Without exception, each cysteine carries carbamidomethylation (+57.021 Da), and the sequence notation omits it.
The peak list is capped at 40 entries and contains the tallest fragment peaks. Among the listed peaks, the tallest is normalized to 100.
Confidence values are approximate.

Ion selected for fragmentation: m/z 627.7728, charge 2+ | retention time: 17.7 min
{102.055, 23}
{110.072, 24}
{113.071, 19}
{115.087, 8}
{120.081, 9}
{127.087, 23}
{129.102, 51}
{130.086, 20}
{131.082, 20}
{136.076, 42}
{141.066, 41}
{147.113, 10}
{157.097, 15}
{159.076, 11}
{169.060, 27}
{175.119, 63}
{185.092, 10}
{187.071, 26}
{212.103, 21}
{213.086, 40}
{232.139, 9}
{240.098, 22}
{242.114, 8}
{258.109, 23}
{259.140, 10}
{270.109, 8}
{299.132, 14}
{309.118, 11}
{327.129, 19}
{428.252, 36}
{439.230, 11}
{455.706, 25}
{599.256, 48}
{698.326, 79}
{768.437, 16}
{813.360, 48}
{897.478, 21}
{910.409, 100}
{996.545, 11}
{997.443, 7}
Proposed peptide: EGASPDVCYTR
Estimated confidence: high
Modifications: only the fixed ones
Elemental formula: C51H79N15O20S
Calculated monoisotopic mass: 1253.5347 Da
Cleavages seen: 8 of 10
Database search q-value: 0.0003
Protein's organism: Phaeodactylum tricornutum
Order not fixed by the main ion series: E1-G2, Y9-T10
Peaks accounted for: {"a_1": 102.055, "imm(Y)": 136.076, "SP-CO internal": 157.097, "a_2": 159.076, "b_2-H2O": 169.060, "y_1": 175.119, "SP internal": 185.092, "b_2": 187.071, "PD internal": 213.086, "b_3-H2O": 240.098, "b_3": 258.109, "y_2-NH3": 259.140, "b_4-H2O": 327.129, "y_3": 439.230, "y_7^2": 455.706, "y_4": 599.256, "y_5": 698.326, "y_6": 813.360, "y_7": 910.409, "y_8": 997.443}

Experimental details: This one is from Phaeodactylum tricornutum. Sample details: strain: Pt1 CCMP2561; material: cells; time: 7 days. Proteins were subjected to digestion with trypsin. Measured on Q Exactive HF (HCD).